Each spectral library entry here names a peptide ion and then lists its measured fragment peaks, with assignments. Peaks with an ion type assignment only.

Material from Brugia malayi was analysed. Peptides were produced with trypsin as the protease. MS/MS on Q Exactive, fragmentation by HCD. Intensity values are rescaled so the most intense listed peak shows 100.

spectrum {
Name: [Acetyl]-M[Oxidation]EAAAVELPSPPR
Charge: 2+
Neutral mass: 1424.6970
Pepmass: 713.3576
# peak_mz	Relative intensity	Ion
115.086	3	internal AA-CO
143.081	4	internal AA
143.117	12	internal AV-CO
162.057	9	a1
171.112	8	internal AV
175.118	13	y1
190.052	100	b1
201.086	4	internal EA
255.096	16	b2-CH4SO
255.144	15	y2-NH3
272.123	8	internal EAA
319.094	50	b2
343.160	3	internal EAAA
352.196	27	y3-NH3
369.222	10	y3
390.131	66	b3
461.167	45	b4
532.205	39	b5
553.307	59	y5
631.273	17	b6
666.390	34	y6
760.313	4	b7
795.433	46	y7
894.501	29	y8
965.538	34	y9
1036.573	23	y10
1107.607	4	y11
1236.643	9	y12
}
Confidence: confident, 99%

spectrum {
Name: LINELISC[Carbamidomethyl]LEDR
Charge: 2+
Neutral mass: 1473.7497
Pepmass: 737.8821
# peak_mz	Relative intensity	Ion
102.055	14	imm(E)
158.092	13	y1-NH3
175.119	57	y1
199.180	92	a2
201.123	10	internal IS
215.138	17	internal EL-CO
216.098	22	internal NE-CO
226.082	19	internal NE-H2O
227.175	35	b2
228.134	15	internal IN
243.133	12	internal EL
244.092	50	internal NE
248.069	15	internal SC[Carbamidomethyl]
290.145	23	y2
339.165	13	internal INE-H2O
341.218	21	b3
357.176	47	internal INE
453.234	13	b4-NH3
470.260	36	b4
583.344	21	b5
692.303	19	y5
779.333	100	y6
892.417	83	y7
1005.503	40	y8
1134.546	13	y9
1248.587	38	y10
}
Confidence: confident, 99%

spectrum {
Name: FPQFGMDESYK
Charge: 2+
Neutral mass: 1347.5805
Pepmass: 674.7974
# peak_mz	Relative intensity	Ion
101.071	32	imm(Q)
102.055	8	imm(E)
104.053	12	imm(M)
120.081	100	imm(F)
129.102	38	y1-H2O
130.086	39	y1-NH3
136.075	86	imm(Y)
147.112	44	y1
198.123	8	internal PQ-CO
217.133	16	a2
226.118	44	internal PQ
245.128	26	b2
310.176	16	y2
314.098	8	internal DES-H2O
332.108	10	internal DES
373.186	11	b3
397.208	13	y3
520.253	9	b4
526.250	14	y4
601.262	48	y10²⁺
829.336	40	y7
976.406	39	y8
1087.433	16	y9-NH3
1104.463	16	y9
1201.510	9	y10
}
Confidence: confident, 99%